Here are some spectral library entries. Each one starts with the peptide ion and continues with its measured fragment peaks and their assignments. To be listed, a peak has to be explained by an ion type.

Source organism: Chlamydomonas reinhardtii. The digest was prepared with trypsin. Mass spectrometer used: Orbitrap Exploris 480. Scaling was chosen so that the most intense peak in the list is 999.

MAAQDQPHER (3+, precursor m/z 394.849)
143.08	103	AA internal
175.09	466	a2
175.12	199	y1
200.10	168	AQ internal
203.09	145	b2
221.11	25	y3^2
235.12	60	PH internal
244.09	163	QD internal
269.64	99	y4^2
271.14	42	AAQ internal
304.16	140	y2
315.13	84	AQD internal
324.67	25	y5-H2O^2
325.16	190	y5-NH3^2
386.17	29	AAQD internal
391.18	49	y6^2
424.20	28	y3-NH3
441.22	116	y3
446.21	153	y7-H2O^2
446.70	242	y7-NH3^2
455.21	48	y7^2
490.73	84	y8^2
520.26	29	y4-H2O
521.25	100	y4-NH3
526.25	42	y9^2
538.27	999	y4
648.32	74	y5-H2O
649.31	194	y5-NH3
666.33	356	y5
764.34	44	y6-NH3
781.36	454	y6
892.39	92	y7-NH3
909.42	82	y7
Est. probability: 99%

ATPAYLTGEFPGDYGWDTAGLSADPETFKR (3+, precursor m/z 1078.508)
252.13	62	b3-H2O
270.11	152	PGD internal
270.15	42	b3
288.12	66	TGE internal
332.16	339	PAY internal
341.18	93	b4
389.22	42	y6^2
433.21	43	TPAY internal
445.24	80	PAYL internal
450.28	59	y3
490.19	42	PGDYG internal
504.25	63	b5
546.29	81	PAYLT internal
551.33	88	y4
599.32	59	b6-H2O
777.43	999	y6
892.45	47	y7
963.49	41	y8
1050.52	198	y9
1051.53	211	y9 M+1
1092.01	52	y20^2
1220.63	95	y11
1291.67	63	y12
1292.68	65	y12 M+1
1392.71	78	y13
1393.72	92	y13 M+1
1394.72	102	y13 M+2
1507.74	89	y14
1508.75	122	y14 M+1
Est. probability: 99%